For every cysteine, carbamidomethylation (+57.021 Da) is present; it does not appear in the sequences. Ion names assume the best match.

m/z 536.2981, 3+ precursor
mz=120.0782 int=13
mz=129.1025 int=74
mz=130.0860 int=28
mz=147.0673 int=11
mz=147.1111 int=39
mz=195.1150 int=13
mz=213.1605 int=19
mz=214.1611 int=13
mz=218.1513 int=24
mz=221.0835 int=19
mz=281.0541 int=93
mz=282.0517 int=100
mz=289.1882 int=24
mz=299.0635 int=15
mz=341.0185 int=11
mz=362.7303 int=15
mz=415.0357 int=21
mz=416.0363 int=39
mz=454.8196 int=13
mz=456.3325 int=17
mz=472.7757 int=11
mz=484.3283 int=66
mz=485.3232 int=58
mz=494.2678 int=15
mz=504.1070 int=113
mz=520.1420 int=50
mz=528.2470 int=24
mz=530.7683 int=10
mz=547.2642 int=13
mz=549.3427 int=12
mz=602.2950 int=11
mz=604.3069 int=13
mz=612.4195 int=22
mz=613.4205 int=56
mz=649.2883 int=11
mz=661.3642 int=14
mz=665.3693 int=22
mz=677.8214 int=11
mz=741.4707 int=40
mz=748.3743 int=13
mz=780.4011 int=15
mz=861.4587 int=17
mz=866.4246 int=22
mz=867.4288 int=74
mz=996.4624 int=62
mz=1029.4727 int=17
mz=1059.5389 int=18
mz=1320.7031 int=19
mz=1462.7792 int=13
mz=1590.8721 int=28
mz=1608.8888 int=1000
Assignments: 120.08 Imm-F, 129.10 y1-H2O, 130.09 y1-NH3, 147.11 y1, 218.15 y2, 289.19 y3, 456.33 a4, 484.33 b4, 549.34 y5, 612.42 b5, 741.47 b6, 866.42 y8
Peptide call: RTIIKESDDFIAAK
Estimated confidence: high
Not ruled out: nothing close
Mass error: -0.1 ppm
Share of listed intensity explained: 15%
Bond coverage: 7 of 13
Observed mass: 1605.872 Da

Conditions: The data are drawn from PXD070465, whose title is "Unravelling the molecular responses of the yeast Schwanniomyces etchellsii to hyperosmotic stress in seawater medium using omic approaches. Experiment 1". Recorded for this sample: organism: Schwanniomyces etchellsii; strain: CECT 11406; material: yeast cells. Cleavage enzyme: trypsin. The peptides were measured on TripleTOF 6600+.